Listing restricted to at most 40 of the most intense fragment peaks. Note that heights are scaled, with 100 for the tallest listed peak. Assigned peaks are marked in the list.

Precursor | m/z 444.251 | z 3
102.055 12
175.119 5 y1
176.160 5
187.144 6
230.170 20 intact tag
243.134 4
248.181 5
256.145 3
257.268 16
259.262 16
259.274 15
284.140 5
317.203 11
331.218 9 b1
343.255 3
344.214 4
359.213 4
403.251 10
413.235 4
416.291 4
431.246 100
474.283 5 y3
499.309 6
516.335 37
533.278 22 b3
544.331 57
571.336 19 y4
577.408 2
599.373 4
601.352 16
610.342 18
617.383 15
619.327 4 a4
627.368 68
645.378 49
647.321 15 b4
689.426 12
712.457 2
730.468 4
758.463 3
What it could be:
1. [+229.1629]-TSDNIPWLR (90%)
Formula: C57[13C]4H96N15[15N]O17
Explained intensity: 16%
Protein match: Putative sporulation-specific glycosylase YdhD (ydhD, O05495)
Protein's organism: Bacillus subtilis
Measured neutral mass: 1329.731 Da
Residues whose order the peaks leave open: S2-D3, W7-L8

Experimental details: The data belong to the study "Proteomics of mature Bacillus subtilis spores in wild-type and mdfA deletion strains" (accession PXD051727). Biological source: Bacillus subtilis PY79. Spores lysed in 8 M urea, reduced with TCEP, alkylated with chloroacetamide, digested with LysC and trypsin, C18 desalted, TMT10plex labelled, high-pH reversed-phase fractionated into 8 fractions; nano-UPLC C18 with Orbitrap Fusion Lumos HCD data-dependent acquisition. Sample details: strain: PY79; material: mature spores; extract: high pH reversed-phase peptide fraction; fraction: 5. The peptides result from digestion with trypsin.